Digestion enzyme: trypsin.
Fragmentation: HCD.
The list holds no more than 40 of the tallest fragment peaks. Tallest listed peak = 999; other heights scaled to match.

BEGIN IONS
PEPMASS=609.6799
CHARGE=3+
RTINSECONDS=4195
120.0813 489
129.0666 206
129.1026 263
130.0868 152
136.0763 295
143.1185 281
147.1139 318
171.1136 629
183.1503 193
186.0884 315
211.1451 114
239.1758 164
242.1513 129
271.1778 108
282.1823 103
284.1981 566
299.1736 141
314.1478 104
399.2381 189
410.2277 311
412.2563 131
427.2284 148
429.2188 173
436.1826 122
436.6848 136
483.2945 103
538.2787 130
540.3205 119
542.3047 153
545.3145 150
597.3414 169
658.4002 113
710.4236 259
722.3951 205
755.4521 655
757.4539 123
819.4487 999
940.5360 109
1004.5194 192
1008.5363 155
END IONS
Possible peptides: {"VAILGAAGGIGQPLAM(ox)LMK": 0.65, "VAILGAAGGIGQPLAMLM(ox)K": 0.25}
Positional isomers that this scan does not fully resolve.
Peak identities (best match):
819.45,y7
755.45,y7-CH4SO
171.11,b2
284.20,b3
147.11,y1
186.09,internal GQ
410.23,y7(2+)
143.12,a2
129.10,y1-H2O
710.42,b9
129.07,internal GA
722.40,y6
183.15,internal PL-CO
1004.52,y9
429.22,internal PLAM(ox)
542.30,internal PLAM(ox)L
130.09,y1-NH3
545.31,y5-CH4SO
299.17,internal IGQ
538.28,y4
242.15,internal LGA
211.15,internal PL
658.40,y6-CH4SO
940.54,y9-CH4SO
282.18,internal PLA